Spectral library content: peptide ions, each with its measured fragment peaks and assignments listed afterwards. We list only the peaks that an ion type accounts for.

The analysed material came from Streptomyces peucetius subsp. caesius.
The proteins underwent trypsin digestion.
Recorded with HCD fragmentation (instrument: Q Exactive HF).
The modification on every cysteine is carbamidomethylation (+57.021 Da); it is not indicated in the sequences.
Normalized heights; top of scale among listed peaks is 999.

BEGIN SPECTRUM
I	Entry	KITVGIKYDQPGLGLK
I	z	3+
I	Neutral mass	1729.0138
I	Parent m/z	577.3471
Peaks
- 129.102 | 999 y1-H2O
- 130.087 | 108 y1-NH3
- 136.076 | 174 imm Y
- 147.113 | 135 y1
- 214.193 | 37 a2
- 224.177 | 38 b2-H2O
- 225.160 | 60 b2-NH3
- 242.188 | 82 b2
- 258.143 | 134 TVG internal
- 317.221 | 144 y3
- 325.187 | 31 PGLG internal
- 343.236 | 71 b3
- 371.231 | 49 ITVG internal
- 559.813 | 68 y10²⁺
- 584.377 | 362 y6
- 612.405 | 58 b6
- 694.414 | 51 y13²⁺
- 695.413 | 142 y7-NH3
- 712.432 | 50 y7
- 744.926 | 117 y14²⁺
- 801.463 | 68 y15²⁺
- 827.460 | 108 y8
- 972.500 | 35 y9-H2O
- 990.529 | 241 y9
- 1118.618 | 103 y10
- 1288.728 | 46 y12
END SPECTRUM
ID confidence: 99%

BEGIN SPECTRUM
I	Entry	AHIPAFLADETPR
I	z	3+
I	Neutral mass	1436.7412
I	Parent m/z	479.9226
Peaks
- 110.072 | 309 imm H
- 120.081 | 973 imm F
- 158.092 | 82 y1-NH3
- 159.077 | 90 AD-CO internal
- 169.096 | 61 PA internal
- 175.119 | 354 y1
- 181.109 | 60 a2
- 187.072 | 115 AD internal
- 209.103 | 771 b2
- 217.081 | 72 DE-CO internal
- 245.077 | 59 DE internal
- 255.145 | 374 y2-NH3
- 272.172 | 227 y2
- 316.167 | 99 PAF internal
- 322.187 | 999 b3
- 373.221 | 238 y3
- 484.249 | 183 y4-H2O
- 490.276 | 290 b5
- 502.261 | 494 y4
- 524.262 | 198 b10-H2O²⁺
- 599.280 | 92 y5-H2O
- 609.349 | 162 a6
- 617.288 | 753 y5
- 637.346 | 700 b6
- 670.312 | 79 y6-H2O
- 688.327 | 756 y6
- 750.428 | 130 b7
- 801.412 | 70 y7
END SPECTRUM
ID confidence: 99%

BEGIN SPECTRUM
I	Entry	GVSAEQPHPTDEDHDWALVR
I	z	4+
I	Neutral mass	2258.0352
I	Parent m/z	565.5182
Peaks
- 157.098 | 392 b2
- 175.120 | 924 y1
- 226.119 | 238 b3-H2O
- 288.119 | 178 SAE internal
- 387.272 | 240 y3
- 458.310 | 407 y4
- 506.257 | 199 y8²⁺
- 644.398 | 787 y5
- 727.348 | 999 y12²⁺
- 759.412 | 637 y6
- 844.411 | 227 y14²⁺
- 896.475 | 249 y7
- 1453.651 | 534 y12
END SPECTRUM
ID confidence: 99%